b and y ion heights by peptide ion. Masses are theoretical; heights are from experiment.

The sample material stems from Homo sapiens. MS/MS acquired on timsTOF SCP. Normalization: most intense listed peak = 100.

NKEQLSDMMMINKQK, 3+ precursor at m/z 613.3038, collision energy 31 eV
(243.15 54) = b2
(275.17 50) = y2
(372.19 63) = b3
(446.74 64) = y7++
(473.72 82) = b8++
(500.25 8) = b4
(517.31 62) = y4
(569.77 35) = y9++
(604.76 62) = b10++
(613.29 75) = y10++
(613.33 19) = b5
(630.39 8) = y5
(669.83 78) = y11++
(700.36 58) = b6
(761.43 25) = y6
(798.38 67) = y13++
(815.39 100) = b7
(862.43 27) = y14++
(892.47 9) = y7
(946.43 51) = b8
(1023.51 29) = y8
(1077.47 32) = b9

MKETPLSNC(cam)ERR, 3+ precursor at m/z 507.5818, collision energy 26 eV
(260.14 24) = b2
(331.22 24) = y2
(389.19 22) = b3
(411.19 41) = y6++
(460.26 19) = y3
(467.73 51) = y7++
(490.23 54) = b4
(516.26 36) = y8++
(566.78 33) = y9++
(620.29 29) = y4
(631.30 100) = y10++
(695.35 32) = y11++
(821.37 25) = y6
(934.45 9) = y7

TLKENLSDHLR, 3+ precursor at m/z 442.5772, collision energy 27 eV
(213.13 47) = y3++
(270.65 49) = y4++
(288.20 56) = y2
(314.16 62) = y5++
(370.71 53) = y6++
(425.26 100) = y3
(427.73 74) = y7++
(472.28 27) = b4
(492.25 93) = y8++
(540.29 75) = y4
(556.30 59) = y9++
(586.32 37) = b5
(612.84 66) = y10++
(627.32 56) = y5
(699.40 35) = b6
(740.40 27) = y6
(854.45 42) = y7
(983.49 38) = y8

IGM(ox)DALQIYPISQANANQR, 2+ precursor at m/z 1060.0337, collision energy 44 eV
(318.15 93) = b3
(417.22 69) = y3
(433.18 31) = b4
(488.26 72) = y4
(504.21 20) = b5
(602.30 64) = y5
(617.30 89) = b6
(673.34 64) = y6
(745.35 62) = b7
(858.44 100) = b8
(888.43 44) = y8
(1021.50 95) = b9
(1098.57 62) = y10
(1261.63 30) = y11

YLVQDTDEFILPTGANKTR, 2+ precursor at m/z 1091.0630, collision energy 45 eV
(277.15 85) = b2
(376.22 100) = b3
(518.30 51) = y4
(619.31 37) = b5
(646.36 45) = y6
(720.36 35) = b6
(835.38 69) = b7
(844.46 24) = y8
(957.55 22) = y9
(1070.63 49) = y10
(1111.49 55) = b9

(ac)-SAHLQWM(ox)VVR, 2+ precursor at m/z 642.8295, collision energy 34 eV
(338.15 100) = b3
(373.26 25) = y3
(451.23 32) = b4
(520.29 21) = y4
(579.29 18) = b5
(706.37 43) = y5
(765.37 17) = b6
(834.43 17) = y6
(912.40 6) = b7
(947.51 24) = y7
(1011.47 11) = b8
(1084.57 16) = y8

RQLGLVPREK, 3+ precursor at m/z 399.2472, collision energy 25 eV
(276.16 36) = y2
(285.17 11) = b2
(371.23 16) = y6++
(382.74 36) = b7++
(398.25 13) = b3
(399.75 34) = y7++
(432.26 31) = y3
(455.27 40) = b4
(456.29 21) = y8++
(520.32 18) = y9++
(529.31 100) = y4
(568.36 28) = b5
(741.46 25) = y6